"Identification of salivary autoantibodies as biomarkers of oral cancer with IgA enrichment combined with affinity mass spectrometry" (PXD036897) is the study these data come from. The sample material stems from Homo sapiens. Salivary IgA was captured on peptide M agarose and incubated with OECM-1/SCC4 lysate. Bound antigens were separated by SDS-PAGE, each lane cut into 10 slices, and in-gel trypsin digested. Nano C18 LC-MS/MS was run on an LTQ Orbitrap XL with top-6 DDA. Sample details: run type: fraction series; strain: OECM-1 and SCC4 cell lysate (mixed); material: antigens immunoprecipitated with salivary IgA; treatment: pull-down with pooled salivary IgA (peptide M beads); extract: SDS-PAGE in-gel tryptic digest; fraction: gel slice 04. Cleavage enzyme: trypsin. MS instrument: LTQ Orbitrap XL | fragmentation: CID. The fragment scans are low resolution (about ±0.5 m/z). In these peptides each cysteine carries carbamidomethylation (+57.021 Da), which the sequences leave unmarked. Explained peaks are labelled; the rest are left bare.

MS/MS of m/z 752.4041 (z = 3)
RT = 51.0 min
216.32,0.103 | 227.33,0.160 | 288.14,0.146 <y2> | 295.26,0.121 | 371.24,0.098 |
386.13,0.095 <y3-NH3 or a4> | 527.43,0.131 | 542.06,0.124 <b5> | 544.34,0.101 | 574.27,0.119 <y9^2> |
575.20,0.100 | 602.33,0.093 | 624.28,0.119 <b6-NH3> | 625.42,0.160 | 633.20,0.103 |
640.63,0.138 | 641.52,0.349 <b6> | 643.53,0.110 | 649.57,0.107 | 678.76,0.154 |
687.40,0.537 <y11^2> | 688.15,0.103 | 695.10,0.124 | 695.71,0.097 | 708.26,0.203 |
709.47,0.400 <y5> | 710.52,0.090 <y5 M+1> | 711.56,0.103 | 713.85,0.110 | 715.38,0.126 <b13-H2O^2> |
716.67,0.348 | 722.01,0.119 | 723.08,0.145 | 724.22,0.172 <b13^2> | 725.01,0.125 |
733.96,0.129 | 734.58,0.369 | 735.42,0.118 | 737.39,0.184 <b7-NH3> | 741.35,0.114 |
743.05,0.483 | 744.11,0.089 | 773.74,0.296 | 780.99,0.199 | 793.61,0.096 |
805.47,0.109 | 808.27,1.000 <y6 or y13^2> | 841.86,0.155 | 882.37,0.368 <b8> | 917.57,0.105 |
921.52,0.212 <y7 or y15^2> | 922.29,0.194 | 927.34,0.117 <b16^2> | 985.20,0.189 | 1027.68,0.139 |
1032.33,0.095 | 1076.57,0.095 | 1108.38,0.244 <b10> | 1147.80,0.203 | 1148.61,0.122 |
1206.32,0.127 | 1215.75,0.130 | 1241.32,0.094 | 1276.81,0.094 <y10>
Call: NADLQVLKPEPELVYE(me)DLR
Reliability: 65%
Lower-ranked matches: NADLQVLKPEPELVYED(me)LR (prob. 25%)
The fragments leave the site open.
Protein: Polymeric immunoglobulin receptor (PIGR, P01833)